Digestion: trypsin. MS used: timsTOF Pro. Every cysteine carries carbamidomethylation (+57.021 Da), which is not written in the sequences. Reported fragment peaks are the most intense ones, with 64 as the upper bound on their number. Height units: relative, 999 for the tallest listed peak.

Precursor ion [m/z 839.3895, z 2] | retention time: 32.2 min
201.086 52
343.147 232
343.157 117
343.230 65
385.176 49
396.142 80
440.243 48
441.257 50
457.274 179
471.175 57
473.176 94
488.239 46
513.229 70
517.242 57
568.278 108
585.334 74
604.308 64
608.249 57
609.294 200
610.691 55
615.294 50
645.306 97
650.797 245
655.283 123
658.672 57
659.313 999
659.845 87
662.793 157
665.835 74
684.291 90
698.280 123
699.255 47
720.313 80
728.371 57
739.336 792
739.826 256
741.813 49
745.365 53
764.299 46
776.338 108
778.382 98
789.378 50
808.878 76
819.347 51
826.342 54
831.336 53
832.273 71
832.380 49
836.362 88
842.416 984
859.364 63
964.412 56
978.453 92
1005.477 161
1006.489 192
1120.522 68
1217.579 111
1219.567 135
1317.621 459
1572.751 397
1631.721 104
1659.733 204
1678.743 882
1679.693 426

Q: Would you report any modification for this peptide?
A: No, there is none to report.

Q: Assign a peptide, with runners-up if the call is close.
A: {"LSCPSQYPCQNPVK": "near certain, 99%"}

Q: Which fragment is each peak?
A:
343.147	b3-H2O
343.230	y3
440.243	y4-NH3
457.274	y4
473.176	internal-CPSQ
585.334	y5
650.797	y11-NH3^2
655.283	b6-H2O
659.313	y11^2
739.336	y12^2
745.365	y6
836.362	b7
842.416	y7
1005.477	y8
1006.489	y8 13C
1317.621	y11

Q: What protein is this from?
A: Chordin-like protein 2 (LOC106563420, A0A1S3L0V1, Salmo salar), residues 291 to 304; number of other genes with the same peptide: 1.

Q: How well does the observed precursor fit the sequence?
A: Calc. m/z 839.3898, error -0.4 ppm.